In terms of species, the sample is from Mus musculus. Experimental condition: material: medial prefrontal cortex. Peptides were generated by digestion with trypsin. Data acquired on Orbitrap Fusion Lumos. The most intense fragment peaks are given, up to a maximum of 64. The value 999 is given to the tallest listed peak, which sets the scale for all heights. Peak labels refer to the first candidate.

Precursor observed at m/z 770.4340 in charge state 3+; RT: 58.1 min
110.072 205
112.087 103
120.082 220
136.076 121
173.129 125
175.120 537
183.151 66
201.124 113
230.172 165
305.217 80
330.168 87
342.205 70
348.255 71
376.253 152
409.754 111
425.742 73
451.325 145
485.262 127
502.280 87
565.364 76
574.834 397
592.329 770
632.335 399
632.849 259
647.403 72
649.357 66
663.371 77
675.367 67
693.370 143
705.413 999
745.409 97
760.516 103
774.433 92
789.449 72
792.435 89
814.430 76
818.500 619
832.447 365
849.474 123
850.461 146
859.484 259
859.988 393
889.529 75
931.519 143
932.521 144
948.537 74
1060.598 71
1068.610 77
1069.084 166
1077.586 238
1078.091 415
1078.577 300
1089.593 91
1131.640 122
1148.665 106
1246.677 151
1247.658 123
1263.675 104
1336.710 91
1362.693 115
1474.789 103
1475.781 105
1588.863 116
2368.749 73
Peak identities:
y1: 175.120
y4: 502.280
y5: 649.357
y7: 849.474
y8: 948.537
y10: 1148.665
y10(2+): 574.834
y11: 1263.675
y15(2+): 859.484
b1: 376.253
b3: 592.329
b4: 705.413
b5: 818.500
y4-NH3: 485.262
y6-NH3: 745.409
y7-NH3: 832.447
y8-NH3: 931.519
y10-NH3: 1131.640
y11-NH3: 1246.677
y13-NH3: 1474.789
a1: 348.255
internal-SL-CO: 173.129
internal-SL: 201.124
internal-TDL: 330.168
internal-DLL: 342.205
immonium R-NH3: 112.087
immonium F: 120.082
intact tag: 305.217
y15(2+) isotope: 859.988
y8-NH3 isotope: 932.521
y13-NH3 isotope: 1475.781
Ranked matches:
* (tmtpro)-ATDLLLDDSLVSLFGNRR (confidence 99%)
Formula: C95[13C]7H170N26[15N]2O32
Calculated monoisotopic mass: 2308.2711 Da
Precursor error: +3.9 ppm
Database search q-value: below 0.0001
Protein: Peroxiredoxin-5, mitochondrial (Prdx5, P99029)
Location: 156-173
Protein's organism: Mus musculus
Observed mass: 2308.280 Da
Order not fixed by the main ion series: T2-D3, L6-D7, S9-L10, S12-L13, G15-R17